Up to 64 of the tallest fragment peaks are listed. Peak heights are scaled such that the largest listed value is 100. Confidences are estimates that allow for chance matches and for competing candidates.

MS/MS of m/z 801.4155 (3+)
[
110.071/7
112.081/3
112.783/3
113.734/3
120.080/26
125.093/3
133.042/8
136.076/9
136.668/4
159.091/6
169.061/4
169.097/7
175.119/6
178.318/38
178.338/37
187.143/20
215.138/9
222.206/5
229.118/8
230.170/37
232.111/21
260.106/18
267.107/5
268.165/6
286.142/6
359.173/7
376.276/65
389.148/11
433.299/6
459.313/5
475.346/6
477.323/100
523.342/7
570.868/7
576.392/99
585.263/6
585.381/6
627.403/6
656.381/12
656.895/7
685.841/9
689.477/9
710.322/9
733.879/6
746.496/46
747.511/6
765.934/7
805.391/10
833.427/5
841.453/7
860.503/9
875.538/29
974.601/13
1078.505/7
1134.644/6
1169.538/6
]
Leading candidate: TLTSC(cam)FLSC(cam)VVC(cam)VEGIVTK(tmt) (confident, 99%)
Modified residues: carbamidomethylation on C5, carbamidomethylation on C9, carbamidomethylation on C12 and a TMT 6/10/11-plex tag on K19
Molecular formula: C101[13C]4H177N24[15N]O32S3
Explained intensity: 67%
Bonds covered: 11 of 18
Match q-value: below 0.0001
Protein: DNA replication licensing factor MCM3 (MCM3, P25205)
Position in protein: 115-133
Protein's organism: Homo sapiens
Neutral mass: 2401.225 Da
Residues whose order the peaks leave open: T1-L2, T3-F6, L7-V10
Marked peaks: {"376.276": "y1", "477.323": "y2", "576.392": "y3", "689.477": "y4", "746.496": "y5", "875.538": "y6", "974.601": "y7", "1134.644": "y8", "215.138": "b2", "710.322": "b6", "1169.538": "b10", "459.313": "y2-18", "805.391": "b7-18", "187.143": "a2", "229.118": "internal-VE", "232.111": "internal-C(cam)V-28", "260.106": "internal-C(cam)V", "359.173": "internal-C(cam)VV", "389.148": "internal-C(cam)VE", "120.080": "imm. F", "133.042": "imm. C(cam)", "230.170": "intact tag"}

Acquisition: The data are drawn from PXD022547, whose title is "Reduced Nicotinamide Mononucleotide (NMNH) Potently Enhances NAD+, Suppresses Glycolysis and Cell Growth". The sample comes from Homo sapiens. Conditions of this sample: material: cultured cells. Proteins were subjected to digestion with trypsin. For these measurements the instrument was Orbitrap Fusion Lumos and fragmentation was done by HCD.